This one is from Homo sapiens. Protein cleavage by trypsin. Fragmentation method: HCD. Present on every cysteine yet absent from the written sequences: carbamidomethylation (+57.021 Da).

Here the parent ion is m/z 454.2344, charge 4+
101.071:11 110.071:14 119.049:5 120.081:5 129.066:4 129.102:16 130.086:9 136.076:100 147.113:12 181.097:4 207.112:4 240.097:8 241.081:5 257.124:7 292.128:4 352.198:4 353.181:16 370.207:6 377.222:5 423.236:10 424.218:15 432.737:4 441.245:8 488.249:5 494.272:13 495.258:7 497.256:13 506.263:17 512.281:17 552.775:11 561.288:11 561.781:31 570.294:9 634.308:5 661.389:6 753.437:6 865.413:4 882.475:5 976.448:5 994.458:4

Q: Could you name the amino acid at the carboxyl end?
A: It is lysine (K).

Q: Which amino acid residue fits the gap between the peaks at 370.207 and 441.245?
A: They sit 71.038 apart, and that matches alanine (A) (residue mass 71.037).

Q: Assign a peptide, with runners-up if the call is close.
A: QQLAAYQEEAERLHK
Reliability: 0.99

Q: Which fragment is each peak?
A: 147.113 y1, 753.437 y6, 377.222 y6^2, 882.475 y7, 506.263 y8^2, 570.294 y9^2, 257.124 b2, 370.207 b3, 441.245 b4, 512.281 b5, 129.102 y1-H2O, 130.086 y1-NH3, 432.737 y7-H2O^2, 497.256 y8-H2O^2, 561.288 y9-H2O^2, 561.781 y9-NH3^2, 240.097 b2-NH3, 352.198 b3-H2O, 353.181 b3-NH3, 423.236 b4-H2O, 424.218 b4-NH3, 494.272 b5-H2O, 495.258 b5-NH3, 101.071 a1, 292.128 int. YQ, 110.071 H immonium, 136.076 Y immonium

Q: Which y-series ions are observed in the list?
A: y1, y6, y7, y8 and y9.

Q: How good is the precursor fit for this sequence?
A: Against the calculated m/z of 454.2352, the error is -1.9 ppm.

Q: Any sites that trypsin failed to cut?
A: Number missed: 1, directly after R12.

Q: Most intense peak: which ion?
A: The peak at m/z 136.076 is the ion Y immonium, which here means the immonium ion of tyrosine.